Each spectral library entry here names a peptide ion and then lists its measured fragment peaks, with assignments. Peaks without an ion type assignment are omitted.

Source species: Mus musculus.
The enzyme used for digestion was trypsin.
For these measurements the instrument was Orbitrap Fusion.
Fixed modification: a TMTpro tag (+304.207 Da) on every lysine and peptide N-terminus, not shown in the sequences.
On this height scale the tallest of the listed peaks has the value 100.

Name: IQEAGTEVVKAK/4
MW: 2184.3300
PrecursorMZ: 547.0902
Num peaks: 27
141.066 14 internal GT-H2O
159.077 5 internal GT
213.087 12 internal TE-H2O
231.098 9 internal TE
258.109 6 internal QE
305.215 51 intact tag
390.305 18 a1
418.300 100 b1
451.322 47 y1
477.835 70 y3^2
504.348 7 y2-H2O
518.364 9 a2
522.359 60 y2
527.370 53 y4^2
532.379 12 internal VK
576.904 29 y5^2
631.448 9 internal VVK
641.424 14 y6^2
647.406 12 a3
675.402 93 b3
746.439 36 b4
803.461 27 b5
886.499 13 b6-H2O
887.504 13 b6-H2O iso1
904.510 8 b6
1016.534 6 b7-NH3
1033.551 18 b7
Probability: 0.99

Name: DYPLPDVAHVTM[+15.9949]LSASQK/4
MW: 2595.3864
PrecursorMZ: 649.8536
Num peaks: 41
110.071 12 imm H
136.076 6 imm Y
159.077 3 internal SA
181.108 1 internal AH-CO
209.104 4 internal AH
209.140 3 internal HV-CO
213.087 10 internal PD
216.098 5 internal SQ
237.135 3 internal HV
281.680 5 y2-NH3^2
290.193 2 y2^2
305.215 7 intact tag
308.173 4 internal VAH
312.156 4 internal PDV
383.194 4 internal PDVA
420.242 34 b1
451.321 49 y1
520.253 10 internal PDVAH
555.311 10 a2
562.353 15 y2-NH3
579.380 10 y2
583.306 100 b2
619.321 8 internal PDVAHV
656.848 9 b9^2
666.412 17 y3
680.359 6 b3
706.382 6 b10^2
737.449 8 y4
747.901 7 b11-H2O^2
756.906 5 b11^2
757.406 6 b11^2 iso1
765.448 9 a4
793.443 33 b4
821.419 6 b12-H2O^2
824.482 3 y5
830.424 6 b12^2
921.477 5 b14-H2O^2
930.486 2 b14^2
1005.524 9 b6
1104.596 5 b7
1175.629 16 b8
Probability: 0.99

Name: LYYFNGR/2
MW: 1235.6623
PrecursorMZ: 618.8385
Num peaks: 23
112.087 10 imm R-NH3
120.081 61 imm F
136.076 84 imm Y
158.093 50 y1-NH3
175.119 72 y1
215.115 21 y2-NH3
232.141 28 y2
305.216 26 intact tag
319.143 7 internal FNG
329.158 43 y3-NH3
346.185 18 y3
390.304 18 a1
418.300 59 b1
474.203 15 internal YYF
476.228 16 y4-NH3
493.254 25 y4
581.364 100 b2
639.291 20 y5-NH3
656.318 28 y5
716.431 16 a3
744.428 48 b3
802.355 12 y6-NH3
819.382 43 y6
Probability: 0.99

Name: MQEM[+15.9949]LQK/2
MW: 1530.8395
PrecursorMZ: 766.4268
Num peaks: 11
305.215 70 intact tag
408.263 36 a1
436.257 83 b1
451.322 100 y1
564.314 29 b2
692.466 30 y3
693.359 57 b3
734.432 90 precursor-CH4SO^2
776.394 50 b4-CH4SO
889.479 48 b5-CH4SO
904.543 35 y5-CH4SO
Probability: 0.98

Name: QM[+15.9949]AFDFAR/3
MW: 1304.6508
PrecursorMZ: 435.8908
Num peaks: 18
120.081 53 imm F
158.093 9 y1-NH3
175.119 32 y1
219.113 7 y5^3
229.130 13 y2-NH3
235.108 15 internal FD-CO
246.157 6 y2
263.103 11 internal FD
305.215 25 intact tag
334.141 9 internal AFD
376.199 5 y3-NH3
393.226 34 y3
405.280 15 a1
433.275 100 b1
508.253 27 y4
580.310 14 b2
655.322 17 y5
726.359 7 y6
Probability: 0.99